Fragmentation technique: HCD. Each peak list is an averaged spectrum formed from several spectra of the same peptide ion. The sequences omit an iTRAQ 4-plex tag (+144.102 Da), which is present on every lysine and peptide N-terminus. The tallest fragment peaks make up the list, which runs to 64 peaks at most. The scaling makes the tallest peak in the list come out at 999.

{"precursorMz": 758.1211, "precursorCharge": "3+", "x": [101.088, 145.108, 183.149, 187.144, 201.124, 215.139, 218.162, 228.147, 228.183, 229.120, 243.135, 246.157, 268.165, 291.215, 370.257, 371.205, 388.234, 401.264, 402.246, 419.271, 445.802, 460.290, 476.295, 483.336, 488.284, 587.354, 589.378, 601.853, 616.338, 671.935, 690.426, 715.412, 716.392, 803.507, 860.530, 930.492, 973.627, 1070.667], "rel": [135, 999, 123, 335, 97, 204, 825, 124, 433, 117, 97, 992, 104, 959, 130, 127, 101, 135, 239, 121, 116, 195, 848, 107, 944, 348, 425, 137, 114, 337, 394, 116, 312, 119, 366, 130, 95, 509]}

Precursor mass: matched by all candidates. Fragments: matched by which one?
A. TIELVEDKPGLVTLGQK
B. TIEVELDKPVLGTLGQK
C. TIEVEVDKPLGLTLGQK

Answer: C, TIEVEVDKPLGLTLGQK. The b and y ion matches total 7 for A, 10 for B and 16 for C.

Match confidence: 99%
Peak identities: 145.108: intact tag, 187.144: internal LT-28, 201.124: internal EV-28, 215.139: internal LT, 218.162: a1, 229.120: internal EV, 243.135: internal IE, 246.157: b1, 268.165: internal PLG, 291.215: y1, 370.257: internal KP, 388.234: internal DK, 401.264: y2-18, 419.271: y2, 460.290: a3, 476.295: y3, 483.336: internal KPL, 488.284: b3, 587.354: b4, 589.378: y4, 601.853: b8^2, 616.338: internal EVDK, 671.935: y10^2, 690.426: y5, 716.392: b5, 803.507: y6, 860.530: y7, 930.492: b7, 973.627: y8, 1070.667: y9